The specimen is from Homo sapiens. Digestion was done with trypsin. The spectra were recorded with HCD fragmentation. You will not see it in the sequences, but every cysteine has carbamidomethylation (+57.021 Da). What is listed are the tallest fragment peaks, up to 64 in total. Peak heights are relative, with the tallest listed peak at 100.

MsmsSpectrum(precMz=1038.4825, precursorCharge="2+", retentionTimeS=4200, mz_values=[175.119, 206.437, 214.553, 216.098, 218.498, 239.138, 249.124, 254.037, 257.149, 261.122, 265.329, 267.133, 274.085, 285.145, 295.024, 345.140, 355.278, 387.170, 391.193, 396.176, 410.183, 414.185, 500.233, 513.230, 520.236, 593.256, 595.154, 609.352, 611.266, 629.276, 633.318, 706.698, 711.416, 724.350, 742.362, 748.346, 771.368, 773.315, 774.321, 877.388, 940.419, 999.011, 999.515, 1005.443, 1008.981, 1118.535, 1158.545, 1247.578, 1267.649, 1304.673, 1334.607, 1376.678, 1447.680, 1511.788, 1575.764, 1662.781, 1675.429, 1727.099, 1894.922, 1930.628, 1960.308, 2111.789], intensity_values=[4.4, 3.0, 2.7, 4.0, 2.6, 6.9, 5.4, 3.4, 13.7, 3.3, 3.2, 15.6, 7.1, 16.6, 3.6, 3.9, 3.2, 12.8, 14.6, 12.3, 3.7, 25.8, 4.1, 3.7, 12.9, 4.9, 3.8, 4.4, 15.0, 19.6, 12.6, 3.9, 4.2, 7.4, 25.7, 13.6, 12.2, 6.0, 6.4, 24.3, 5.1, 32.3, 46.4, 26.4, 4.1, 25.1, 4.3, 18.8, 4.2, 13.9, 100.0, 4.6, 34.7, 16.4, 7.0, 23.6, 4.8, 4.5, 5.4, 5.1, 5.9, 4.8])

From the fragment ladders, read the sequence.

The precursor at m/z 1038.4825, charge 2+, has a neutral mass of 2074.950 Da.

y ions, from the C-terminus, starting at water plus a proton (19.018):
y1 175.119: +156.101 = R
y3 391.193: +216.074 = maybe D + T, or E + S; order not shown
y4 520.236: +129.043 = E
y5 633.318: +113.082 = L/I
y6 748.346: +115.028 = D
y7 877.388: +129.042 = E
y8 1005.443: +128.055 = Q
y9 1118.535: +113.092 = L/I
y10 1247.578: +129.043 = E
y11 1334.607: +87.029 = S
y12 1447.680: +113.073 = L/I
y14 1662.781: +215.101 = maybe N + T, or Q + S; order not shown
How far from the last y ion to MH+? 413.18 = an unassigned stretch

Starting from a proton (1.007), the b series reads from the N-terminus:
b2 285.145: +284.138 = maybe F + H; order not shown
b3 414.185: +129.040 = E
b5 629.276: +215.091 = maybe N + T, or Q + S; order not shown
b6 742.362: +113.086 = L/I

Reading, N- to C-terminus: [284.138]E[215.091]LSELQEDLE[216.074]R (unresolved stretches are given as masses). Read L as L or I.

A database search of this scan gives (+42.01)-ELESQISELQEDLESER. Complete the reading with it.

(+42.01)-EL accounts for the 284.138 gap (calc. 284.137).
SQ accounts for the 215.091 gap (calc. 215.091).
SE accounts for the 216.074 gap (calc. 216.075).
The whole peptide comes to 2074.954 Da, against 2074.950 measured.

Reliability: 0.99
What each peak is: 175.119 is y1, 391.193 is y3, 520.236 is y4, 633.318 is y5, 748.346 is y6, 877.388 is y7, 1005.443 is y8, 1118.535 is y9, 1247.578 is y10, 1334.607 is y11, 1447.680 is y12, 724.350 is y12^2+, 1575.764 is y13, 1662.781 is y14, 285.145 is b2, 414.185 is b3, 629.276 is b5, 742.362 is b6, 267.133 is b2-H2O, 396.176 is b3-H2O, 611.266 is b5-H2O, 940.419 is b8-H2O, 257.149 is a2, 216.098 is internal-SQ, 345.140 is internal-ESQ, 500.233 is internal-ELQE